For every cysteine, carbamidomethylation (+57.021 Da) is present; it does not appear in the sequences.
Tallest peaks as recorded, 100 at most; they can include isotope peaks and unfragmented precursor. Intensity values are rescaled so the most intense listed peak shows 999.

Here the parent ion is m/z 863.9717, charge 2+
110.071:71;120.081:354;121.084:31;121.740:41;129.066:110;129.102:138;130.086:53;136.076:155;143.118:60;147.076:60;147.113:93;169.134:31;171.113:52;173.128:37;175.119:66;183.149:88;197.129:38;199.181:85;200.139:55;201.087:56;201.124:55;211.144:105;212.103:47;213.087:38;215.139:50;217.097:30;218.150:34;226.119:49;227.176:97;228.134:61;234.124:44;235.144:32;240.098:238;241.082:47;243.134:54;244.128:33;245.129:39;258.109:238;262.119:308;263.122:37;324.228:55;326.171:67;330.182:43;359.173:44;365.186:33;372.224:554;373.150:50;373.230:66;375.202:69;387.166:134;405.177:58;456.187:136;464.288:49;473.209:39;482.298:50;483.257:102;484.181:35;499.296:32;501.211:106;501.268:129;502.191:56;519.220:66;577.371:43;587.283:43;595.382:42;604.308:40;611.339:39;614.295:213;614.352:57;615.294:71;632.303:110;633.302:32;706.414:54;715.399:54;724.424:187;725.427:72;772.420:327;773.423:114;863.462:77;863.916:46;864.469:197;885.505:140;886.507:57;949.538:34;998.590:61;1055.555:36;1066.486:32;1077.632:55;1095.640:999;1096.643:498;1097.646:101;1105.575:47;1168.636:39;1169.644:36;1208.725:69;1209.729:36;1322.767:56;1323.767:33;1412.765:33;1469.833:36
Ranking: {"EQFNLPLIGTIEPGAK": "very high, 99%"}
PTMs: none
Monoisotopic mass: 1725.9301 Da
Share of listed intensity explained: 76%
Residues the ladder does not order: E1-Q2, P13-G14
Assignments: Imm-F 120.081 | Imm-F iso1 121.084 | int. GA 129.066 | y1-H2O+ 129.102 | y1-NH3+ 130.086 | int. IG-CO 143.118 | y1+ 147.113 | int. IG 171.113 | int. LP-CO 183.149 | int. TI-H2O 197.129 | int. LI-CO 199.181 | y2-H2O+ 200.139 | y2-NH3+ 201.124 | int. LP 211.144 | int. TI 215.139 | y2+ 218.150 | int. PGA 226.119 | int. LI 227.176 | int. NL 228.134 | int. FN-CO 234.124 | b2-H2O+ 240.098 | b2-NH3+ 241.082 | int. IE 243.134 | b2+ 258.109 | int. FN 262.119 | int. FN iso1 263.122 | int. LPL 324.228 | y4+ 372.224 | y4+ iso1 373.230 | int. FNL 375.202 | b3-H2O+ 387.166 | b3+ 405.177 | int. PLIGT 482.298 | y5-H2O+ 483.257 | b4-H2O+ 501.211 | y5+ 501.268 | b4-NH3+ 502.191 | b4+ 519.220 | int. PLIGTI 595.382 | a5+ 604.308 | b5-H2O+ 614.295 | y6+ 614.352 | b5-H2O+ iso1 615.294 | b5+ 632.303 | b5+ iso1 633.302 | y7+ 715.399 | y8+ 772.420 | y8+ iso1 773.423 | y9+ 885.505 | y9+ iso1 886.507 | y10+ 998.590 | y11-H2O+ 1077.632 | y11+ 1095.640 | y11+ iso1 1096.643 | y11+ iso2 1097.646 | y12+ 1208.725 | y12+ iso1 1209.729 | y13+ 1322.767 | y13+ iso1 1323.767 | y14+ 1469.833

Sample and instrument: Proteins were subjected to digestion with trypsin. Measured on Orbitrap Exploris 480 (HCD).